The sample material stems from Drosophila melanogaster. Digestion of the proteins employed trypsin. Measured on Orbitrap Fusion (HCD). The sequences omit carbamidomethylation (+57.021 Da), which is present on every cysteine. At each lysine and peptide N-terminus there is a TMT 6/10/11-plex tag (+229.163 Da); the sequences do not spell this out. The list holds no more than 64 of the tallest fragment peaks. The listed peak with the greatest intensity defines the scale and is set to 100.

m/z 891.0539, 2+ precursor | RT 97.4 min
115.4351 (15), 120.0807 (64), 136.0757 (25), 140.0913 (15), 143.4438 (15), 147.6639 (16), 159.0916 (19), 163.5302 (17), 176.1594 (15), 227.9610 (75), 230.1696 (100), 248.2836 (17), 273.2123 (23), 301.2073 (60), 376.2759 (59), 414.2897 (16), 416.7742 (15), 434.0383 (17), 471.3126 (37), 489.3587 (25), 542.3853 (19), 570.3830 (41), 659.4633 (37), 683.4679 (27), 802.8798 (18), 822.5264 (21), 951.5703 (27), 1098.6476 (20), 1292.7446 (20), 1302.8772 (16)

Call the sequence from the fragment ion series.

A precursor at m/z 891.0539 with charge 2+ means a neutral mass of 1780.093 Da.

y ions read from the C-terminal end; the starting point is water plus a proton (19.018):
y1 376.2759: +357.2581 = K(+229.16)
y2 489.3587: +113.0828 = L/I
y4 659.4633: +170.1046 = a gap (could be A + V, or G + L/I, in either order)
y5 822.5264: +163.0631 = Y
y6 951.5703: +129.0439 = E
y7 1098.6476: +147.0773 = F
Last y -> MH+ (whole peptide): 682.45 = residues left unassigned

The b series is read from the N-terminus and starts from a proton (1.007):
b1 301.2073: +300.2000 = A with the terminal +229.16
b2 414.2897: +113.0824 = L/I
b3 471.3126: +57.0229 = G
b4 570.3830: +99.0704 = V
b5 683.4679: +113.0849 = L/I
b? 1292.7446: +609.2767 = residues left unassigned
From the end of the b ladder to the whole peptide (MH+, less water): 470.35 = a gap (could be K(+229.16) + L/I, in either order)

Sequence with mass gaps: ALGVLFEY[170.1046]LK. Each L may be isoleucine.

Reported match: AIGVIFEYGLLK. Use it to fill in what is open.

170.1046: GL, 170.106 by calculation
Its calculated mass is 1780.090 Da, and the precursor gives 1780.093.

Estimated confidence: firm
Peak assignments: 120.0807 -> imm F; 136.0757 -> imm Y; 230.1696 -> tag ion; 273.2123 -> a1; 301.2073 -> b1; 376.2759 -> y1; 414.2897 -> b2; 471.3126 -> b3; 489.3587 -> y2; 542.3853 -> a4; 570.3830 -> b4; 659.4633 -> y4; 683.4679 -> b5; 822.5264 -> y5; 951.5703 -> y6; 1098.6476 -> y7; 1292.7446 -> b10